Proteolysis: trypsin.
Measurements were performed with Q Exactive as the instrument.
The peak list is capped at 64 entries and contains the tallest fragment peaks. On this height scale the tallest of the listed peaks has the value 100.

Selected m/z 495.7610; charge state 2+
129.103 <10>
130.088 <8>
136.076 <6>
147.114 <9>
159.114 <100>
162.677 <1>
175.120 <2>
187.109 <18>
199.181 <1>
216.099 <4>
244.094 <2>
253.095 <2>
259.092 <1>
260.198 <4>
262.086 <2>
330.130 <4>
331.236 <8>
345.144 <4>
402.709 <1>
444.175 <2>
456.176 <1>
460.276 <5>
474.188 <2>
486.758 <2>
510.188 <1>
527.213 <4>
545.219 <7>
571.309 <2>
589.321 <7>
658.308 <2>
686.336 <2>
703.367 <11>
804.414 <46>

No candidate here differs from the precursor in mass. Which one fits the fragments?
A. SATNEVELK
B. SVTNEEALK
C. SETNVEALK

Answer: B
Number of matched b and y ions: 2 for A, 9 for B and 4 for C.

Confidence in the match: 99%
Marked peaks:
y1-H2O 129.103
y1-NH3 130.088
y1 147.114
a2 159.114
b2 187.109
internal TN 216.099
internal NE 244.094
internal EE 259.092
y2 260.198
internal EEA 330.130
y3 331.236
internal TNE 345.144
y7^2 402.709
internal NEEA 444.175
y4 460.276
internal TNEE 474.188
parent-H2O^2 486.758
y5-H2O 571.309
y5 589.321
y6-NH3 686.336
y6 703.367
y7 804.414